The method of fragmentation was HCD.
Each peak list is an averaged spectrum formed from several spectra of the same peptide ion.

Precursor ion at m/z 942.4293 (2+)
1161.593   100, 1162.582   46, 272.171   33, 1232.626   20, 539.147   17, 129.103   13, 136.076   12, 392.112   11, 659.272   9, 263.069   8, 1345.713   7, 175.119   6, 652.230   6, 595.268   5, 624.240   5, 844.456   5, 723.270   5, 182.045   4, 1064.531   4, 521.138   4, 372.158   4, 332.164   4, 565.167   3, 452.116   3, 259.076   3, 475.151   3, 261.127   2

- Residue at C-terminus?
  Arginine [R].

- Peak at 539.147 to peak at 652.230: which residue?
  Peak-to-peak difference 113.083; matches leucine or isoleucine (L/I), residue mass 113.084.

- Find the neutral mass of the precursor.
  The value is 1882.844 Da, the product of (m/z − 1.00728) and 2.

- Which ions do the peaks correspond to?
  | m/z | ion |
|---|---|
| 175.119 | y1 +R |
| 272.171 | y2 +P |
| 844.456 | y7 |
| 1064.531 | y9 +GY |
| 1161.593 | y10 +P |
| 1232.626 | y11 +A |
| 1345.713 | y12 +L |
| 263.069 | b2 +DM(+15.99) |
| 392.112 | b3 +E |
| 539.147 | b4 +M(+15.99) |
| 652.230 | b5 +L |
| 723.270 | b6 +A |
| 475.151 | b4-CH4SO |
| 521.138 | b4-H2O |
| 659.272 | b6-CH4SO |
| 624.240 | a5 |
| 261.127 | internal M(+15.99)L |
| 332.164 | internal M(+15.99)LA |
| 136.076 | immonium Y |
| 1162.582 | y10 isotope |

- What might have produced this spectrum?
  * DM(+15.99)EM(+15.99)LAPGYTQTLEPR (prob. 99%)

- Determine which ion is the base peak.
  The peak at m/z 1161.593 is assigned to y10, which represents the last 10 residues (PGYTQTLEPR), charge 1+.

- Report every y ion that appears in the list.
  y1, y2, y7, y9, y10, y11 and y12.

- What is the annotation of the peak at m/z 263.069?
  The peak at m/z 263.069 is b2: the first 2 residues (DM), charge 1+.

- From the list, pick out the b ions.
  b2, b3, b4, b5 and b6.